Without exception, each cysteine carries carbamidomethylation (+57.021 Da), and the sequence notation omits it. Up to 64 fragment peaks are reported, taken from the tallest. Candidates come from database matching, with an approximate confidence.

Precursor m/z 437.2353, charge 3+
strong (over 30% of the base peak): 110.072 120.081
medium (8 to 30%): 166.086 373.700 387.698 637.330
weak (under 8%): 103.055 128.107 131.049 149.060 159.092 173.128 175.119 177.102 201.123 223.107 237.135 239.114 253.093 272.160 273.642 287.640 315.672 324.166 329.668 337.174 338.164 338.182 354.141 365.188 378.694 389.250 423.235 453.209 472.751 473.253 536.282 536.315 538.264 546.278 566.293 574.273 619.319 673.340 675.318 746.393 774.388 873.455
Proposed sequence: VTHDIAHVITGF 99%
Mods: none; Calculated monoisotopic mass: 1308.6826 Da; Mass error: +1.1 ppm; Share of listed intensity explained: 79%; Cleavages seen: 9 of 11; Cleavage: one end was not made by the enzyme; Residues the ladder does not order: V1-T2, I9-T10
Peak labels: 110.07 [immonium H], 120.08 [immonium F], 166.09 [y1], 173.13 [a2], 201.12 [b2], 223.11 [y2], 237.14 [int. HV], 239.11 [int. TH], 253.09 [int. HD], 272.16 [int. ITG], 338.18 [b3], 354.14 [int. THD], 378.69 [b7-H2O++], 387.70 [b7++], 453.21 [b4], 566.29 [b5], 619.32 [b6-H2O], 637.33 [b6], 746.39 [a7], 774.39 [b7], 873.46 [b8]

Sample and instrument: Source species: Synechococcus elongatus PCC 7942 = FACHB-805. Conditions of this sample: strain: PCC 7942; material: isolated thylakoid membranes; genotype: wild type; medium: BG11; treatment: growth light (40 µmol photons m-2 s-1); time: 14 days. Proteins were cut into peptides with trypsin. Instrument for these spectra: Q Exactive.